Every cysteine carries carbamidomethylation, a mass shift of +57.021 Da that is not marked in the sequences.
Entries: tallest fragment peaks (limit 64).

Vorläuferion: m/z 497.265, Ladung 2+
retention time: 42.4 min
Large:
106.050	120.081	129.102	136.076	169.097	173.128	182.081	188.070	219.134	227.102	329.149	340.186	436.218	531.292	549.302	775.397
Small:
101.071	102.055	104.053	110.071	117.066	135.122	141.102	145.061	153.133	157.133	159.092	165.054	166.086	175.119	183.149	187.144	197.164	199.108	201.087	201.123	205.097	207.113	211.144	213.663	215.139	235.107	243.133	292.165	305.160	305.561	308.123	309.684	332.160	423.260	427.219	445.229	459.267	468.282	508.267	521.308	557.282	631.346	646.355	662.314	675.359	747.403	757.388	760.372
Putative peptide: SGYKIPELS (almost certain, 99%)
Formula: C45H72N10O15
Monoisotopic mass: 992.5179 Da
Intensity explained: 46%
Cleavages seen: 7 of 8
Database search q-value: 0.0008
Neutral mass: 992.515 Da
Termini: one end was not made by the enzyme
Order not shown by the fragments: S1-G2
Identified fragments: 102.055 (immonium E), 106.050 (y1+), 117.066 (a2+), 136.076 (immonium Y), 145.061 (b2+), 201.123 (y2-H2O+), 219.134 (y2+), 308.123 (b3+), 340.186 (int. IPE), 427.219 (y4-H2O+), 436.218 (b4+), 445.229 (y4+), 468.282 (int. KIPE), 521.308 (a5+), 531.292 (b5-H2O+), 549.302 (b5+), 646.355 (b6+), 747.403 (a7+), 757.388 (b7-H2O+), 775.397 (b7+)

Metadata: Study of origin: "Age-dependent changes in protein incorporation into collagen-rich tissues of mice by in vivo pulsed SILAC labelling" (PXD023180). The origin of the sample is Mus musculus. Sample details: treatment: pulsed SILAC heavy lysine diet. The protease used was trypsin. The fragments were produced by HCD.